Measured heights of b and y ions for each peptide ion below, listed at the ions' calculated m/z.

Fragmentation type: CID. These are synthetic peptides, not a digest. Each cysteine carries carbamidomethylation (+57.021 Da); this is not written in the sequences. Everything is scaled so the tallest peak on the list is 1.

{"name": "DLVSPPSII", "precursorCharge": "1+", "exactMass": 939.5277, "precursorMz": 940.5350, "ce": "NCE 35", "mzs": [429.27,526.32,613.36,696.36,712.42,809.44], "intensities": [0.040,1.000,0.620,0.060,0.030,0.830], "ion": ["y4+","y5+","y6+","b7+","y7+","b8+"]}

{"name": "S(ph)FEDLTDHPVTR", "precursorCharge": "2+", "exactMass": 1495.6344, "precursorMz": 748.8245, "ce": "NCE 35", "mzs": [276.17,315.07,375.24,413.21,444.12,469.76,472.29,527.27,559.14,561.71,591.79,609.35,661.77,665.33,672.23,724.37,773.28,825.42,888.30,938.51,1025.36,1053.53,1182.57,1221.48,1322.53], "intensities": [0.060,0.040,0.020,0.010,0.070,0.150,1.000,0.410,0.120,0.020,0.260,0.780,0.010,0.650,0.050,0.280,0.020,0.530,0.030,0.270,0.280,0.290,0.020,0.040,0.020], "ion": ["y2+","b2+","y3+","y7++","b3+","y8++","y4+","y9++","b4+","b9++","y10++","y5+","b11++","y11++","b5+","y6+","b6+","y7+","b7+","y8+","b8+","y9+","y10+","b10+","b11+"]}

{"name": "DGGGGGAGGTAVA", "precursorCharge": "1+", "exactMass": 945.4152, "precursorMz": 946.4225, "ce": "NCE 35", "mzs": [472.18,475.25,546.29,586.22,603.31,660.33,687.27,717.35,758.31,774.37,831.40,857.37], "intensities": [0.015,0.030,0.015,0.030,0.030,0.030,0.076,0.015,0.273,0.061,0.030,1.000], "ion": ["b7+","y6+","y7+","b9+","y8+","y9+","b10+","y10+","b11+","y11+","y12+","b12+"]}